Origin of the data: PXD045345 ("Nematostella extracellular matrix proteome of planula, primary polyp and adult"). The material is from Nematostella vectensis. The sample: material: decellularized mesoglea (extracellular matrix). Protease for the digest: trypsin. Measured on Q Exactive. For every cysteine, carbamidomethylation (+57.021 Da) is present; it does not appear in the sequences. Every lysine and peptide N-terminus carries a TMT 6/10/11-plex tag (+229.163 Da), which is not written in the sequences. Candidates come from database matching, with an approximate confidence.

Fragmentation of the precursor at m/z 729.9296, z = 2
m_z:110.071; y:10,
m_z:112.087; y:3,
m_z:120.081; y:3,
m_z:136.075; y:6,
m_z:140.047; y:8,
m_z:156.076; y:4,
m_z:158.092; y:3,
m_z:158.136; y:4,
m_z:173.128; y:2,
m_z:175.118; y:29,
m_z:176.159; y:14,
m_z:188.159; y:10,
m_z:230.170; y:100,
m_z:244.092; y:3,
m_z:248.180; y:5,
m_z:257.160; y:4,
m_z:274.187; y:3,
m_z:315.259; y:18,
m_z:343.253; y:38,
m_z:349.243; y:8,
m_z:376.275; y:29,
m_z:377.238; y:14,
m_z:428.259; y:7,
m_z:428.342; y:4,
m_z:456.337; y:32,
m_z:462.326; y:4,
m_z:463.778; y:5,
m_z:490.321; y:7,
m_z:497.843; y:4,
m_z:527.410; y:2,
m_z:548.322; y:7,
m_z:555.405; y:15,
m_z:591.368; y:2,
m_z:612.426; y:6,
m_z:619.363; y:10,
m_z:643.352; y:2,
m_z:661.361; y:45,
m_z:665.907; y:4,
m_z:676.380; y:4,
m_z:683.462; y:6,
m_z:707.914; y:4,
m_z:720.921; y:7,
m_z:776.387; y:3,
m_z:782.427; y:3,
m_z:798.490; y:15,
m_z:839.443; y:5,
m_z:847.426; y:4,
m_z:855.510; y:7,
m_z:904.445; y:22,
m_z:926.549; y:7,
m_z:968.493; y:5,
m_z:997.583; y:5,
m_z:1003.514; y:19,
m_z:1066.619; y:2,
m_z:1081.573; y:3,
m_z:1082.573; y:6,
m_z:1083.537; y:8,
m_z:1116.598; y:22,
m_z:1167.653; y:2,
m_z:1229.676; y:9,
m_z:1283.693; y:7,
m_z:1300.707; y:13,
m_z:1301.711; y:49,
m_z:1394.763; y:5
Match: LLVGADGAASTVR
Probability: 0.99
Alternatives: none in contention
Molecular formula: C60[13C]4H112N17[15N]O20; Monoisotopic mass: 1457.8405 Da; Precursor mass error: +2.9 ppm; Explained intensity: 59%; Bonds covered: 11 of 12; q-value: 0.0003; Source protein: Ubiquinone biosynthesis monooxygenase COQ6, mitochondrial (NEMVEDRAFT_v1g182839, A7RWT5); Protein positions: 208-220; Species: Nematostella vectensis; Precursor neutral mass: 1457.845 Da; Residues the ladder does not order: S10-T11
Ion assignments: 175.118 y1 +R, 274.187 y2 +V, 661.361 y7, 776.387 y8 +D, 847.426 y9 +A, 904.445 y10 +G, 1003.514 y11 +V, 1116.598 y12 +L, 343.253 b1 +L, 456.337 b2 +L, 555.405 b3 +V, 612.426 b4 +G, 683.462 b5 +A, 798.490 b6 +D, 855.510 b7 +G, 926.549 b8 +A, 997.583 b9 +A, 158.092 y1-NH3, 257.160 y2-NH3, 643.352 y7-H2O, 1167.653 b11-H2O, 315.259 a1, 428.342 a2, 527.410 a3, 720.921 precursor-H2O^2+, 244.092 int GAD, 112.087 Imm-R-NH3, 230.170 cleaved tag